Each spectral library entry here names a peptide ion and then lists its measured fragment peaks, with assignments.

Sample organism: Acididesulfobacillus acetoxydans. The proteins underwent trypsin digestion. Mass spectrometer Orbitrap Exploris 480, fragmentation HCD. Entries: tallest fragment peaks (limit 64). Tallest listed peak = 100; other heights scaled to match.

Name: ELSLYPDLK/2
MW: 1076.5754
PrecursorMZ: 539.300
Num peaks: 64
102.056 6 a(1)
104.054 5
110.072 5
120.081 12
129.103 46 y(1)-H2O
130.087 7 y(1)-NH3
136.076 18 Y immonium
147.114 18 y(1)
173.130 19 LS-CO internal
175.120 6
183.150 15
187.072 10
197.129 25
201.124 12 LS internal
211.145 16
213.088 9 PD internal
215.140 72 a(2)
225.125 9 b(2)-H2O
243.134 12 b(2)
260.198 40 y(2)
276.173 6
291.169 7
294.147 5
312.157 15 b(3)-H2O
324.232 4
326.172 11 PDL internal
330.169 5 b(3)
347.168 8
364.188 5 SLY internal
375.226 7 y(3)
376.151 8 YPD internal
379.239 17
383.233 4
389.230 14
397.246 9
407.230 10
425.241 9 b(4)-H2O
454.238 8
461.246 4
466.307 8
472.279 100 y(4)
473.210 6
479.303 5
489.235 7 LYPD internal
521.324 9
522.306 10
567.317 10
583.360 8
617.332 8 y(5)-H2O
635.342 73 y(5)
638.893 4
647.408 29
672.466 9
680.400 8
692.338 5
703.949 9
748.426 14 y(6)
760.491 7
777.454 20
794.410 6
803.510 27
835.460 65 y(7)
996.628 4
997.633 5
Confidence: 99%

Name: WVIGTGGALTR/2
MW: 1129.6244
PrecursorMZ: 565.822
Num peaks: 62
102.056 7
106.048 4
110.072 24
120.081 42
127.087 14
129.103 25
130.066 12
130.087 5
132.081 6
136.077 12
147.114 14
155.082 11
159.079 5 GT internal
159.092 20 W immonium
170.062 5
171.115 4 IG internal
173.451 4
175.120 17 y(1)
185.167 7
186.128 8
199.182 5
207.113 5
212.103 6
215.140 11 LT internal
226.120 5
235.146 6
240.138 5
241.135 26
258.161 69 a(2)
261.158 7
269.129 6
272.166 5
274.190 6
286.157 32 b(2)
414.245 6 y(9)-H2O++
435.275 5
535.240 22
535.743 25
548.291 5
556.755 18
559.327 5
574.337 13 y(6)
590.311 5
591.326 8
646.294 6
675.383 13 y(7)
701.386 6
703.398 7
704.402 11
709.427 5
721.386 5
732.405 63 y(8)
739.392 10
817.491 10
828.475 6
845.491 100 y(9)
884.469 5
895.504 8
903.513 5
944.552 11 y(10)
975.558 9
982.516 9
Confidence: 99%